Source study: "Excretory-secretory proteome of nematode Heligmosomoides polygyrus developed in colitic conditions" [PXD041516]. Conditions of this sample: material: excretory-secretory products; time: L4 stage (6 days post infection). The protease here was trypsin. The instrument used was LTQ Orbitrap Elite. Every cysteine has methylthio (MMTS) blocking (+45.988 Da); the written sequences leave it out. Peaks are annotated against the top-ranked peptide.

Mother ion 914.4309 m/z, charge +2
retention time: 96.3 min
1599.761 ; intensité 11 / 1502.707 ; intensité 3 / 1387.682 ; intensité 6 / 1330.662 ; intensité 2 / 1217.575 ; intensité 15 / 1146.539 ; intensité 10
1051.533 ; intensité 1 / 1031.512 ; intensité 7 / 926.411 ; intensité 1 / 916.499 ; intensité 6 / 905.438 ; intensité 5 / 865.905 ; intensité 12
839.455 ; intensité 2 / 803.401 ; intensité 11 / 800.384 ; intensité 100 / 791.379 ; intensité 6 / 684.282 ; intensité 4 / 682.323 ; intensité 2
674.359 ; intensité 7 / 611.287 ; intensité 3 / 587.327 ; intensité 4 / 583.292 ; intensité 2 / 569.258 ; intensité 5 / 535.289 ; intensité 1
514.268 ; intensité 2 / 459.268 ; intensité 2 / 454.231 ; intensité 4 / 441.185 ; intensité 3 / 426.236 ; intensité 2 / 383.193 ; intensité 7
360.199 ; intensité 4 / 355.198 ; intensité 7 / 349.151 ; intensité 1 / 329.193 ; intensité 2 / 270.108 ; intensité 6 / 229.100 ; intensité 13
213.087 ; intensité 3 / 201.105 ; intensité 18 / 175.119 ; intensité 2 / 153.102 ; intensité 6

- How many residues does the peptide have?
  Residue count: 18.

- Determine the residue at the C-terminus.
  The residue is arginine (R).

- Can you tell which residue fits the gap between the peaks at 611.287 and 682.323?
  Gap of 71.036 observed, consistent with residue mass 71.037 for alanine (A).

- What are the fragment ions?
  175.12 y1, 360.20 y3, 459.27 y4, 587.33 y6, 674.36 y7, 803.40 y8, 1031.51 y10, 1146.54 y11, 1217.58 y12, 1330.66 y13, 1387.68 y14, 1502.71 y15, 1599.76 y16, 800.38 y16++, 865.91 y17++, 229.10 b2, 441.19 b4, 611.29 b6, 682.32 b7, 791.38 y16-H2O++, 201.11 a2, 583.29 a6, 213.09 int. PD, 270.11 int. PDG, 383.19 int. PDGL, 454.23 int. PDGLA, 569.26 int. PDGLAD

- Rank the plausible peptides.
  PMPDGLADDIESGAVNAR
Chance of being right: 0.99